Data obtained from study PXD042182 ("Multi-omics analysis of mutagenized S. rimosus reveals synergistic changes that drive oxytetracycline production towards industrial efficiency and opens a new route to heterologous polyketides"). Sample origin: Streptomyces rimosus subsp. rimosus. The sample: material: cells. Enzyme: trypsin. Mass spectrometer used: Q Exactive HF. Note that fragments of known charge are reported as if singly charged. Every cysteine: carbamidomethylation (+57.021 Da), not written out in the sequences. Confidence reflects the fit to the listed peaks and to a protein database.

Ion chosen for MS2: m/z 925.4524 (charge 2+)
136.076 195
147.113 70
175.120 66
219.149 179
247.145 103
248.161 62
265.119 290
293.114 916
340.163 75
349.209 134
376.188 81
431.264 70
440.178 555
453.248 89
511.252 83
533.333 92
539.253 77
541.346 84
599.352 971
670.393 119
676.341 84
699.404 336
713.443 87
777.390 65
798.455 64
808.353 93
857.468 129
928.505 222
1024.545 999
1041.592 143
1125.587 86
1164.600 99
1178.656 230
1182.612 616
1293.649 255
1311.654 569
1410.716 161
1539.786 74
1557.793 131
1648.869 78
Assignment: YEFVEGTPEQHALTTK
Match probability: 99%
Close rivals: none found
Formula: C83H124N20O28 | Error: +0.5 ppm | Matched intensity: 69% | Backbone bonds with an ion: 12 of 15 | Species: Streptomyces rimosus | Residues whose order the peaks leave open: Y1-E2, P8-E9, A12-L13
Labelled peaks: 136.076 [immonium Y], 147.113 [y_1+], 219.149 [int(FV-CO)], 247.145 [int(FV)], 248.161 [y_2+], 265.119 [a_2+], 293.114 [b_2+], 349.209 [y_3+], 376.188 [int(EFV)], 440.178 [b_3+], 533.333 [y_5+], 539.253 [b_4+], 670.393 [y_6+], 676.341 [int(PEQHAL)], 798.455 [y_7+], 808.353 [b_7-H2O+], 1024.545 [y_9+], 1125.587 [y_10+], 1164.600 [y_11-H2O+], 1182.612 [y_11+], 1293.649 [y_12-H2O+], 1311.654 [y_12+], 1410.716 [y_13+], 1539.786 [y_14-H2O+], 1557.793 [y_14+]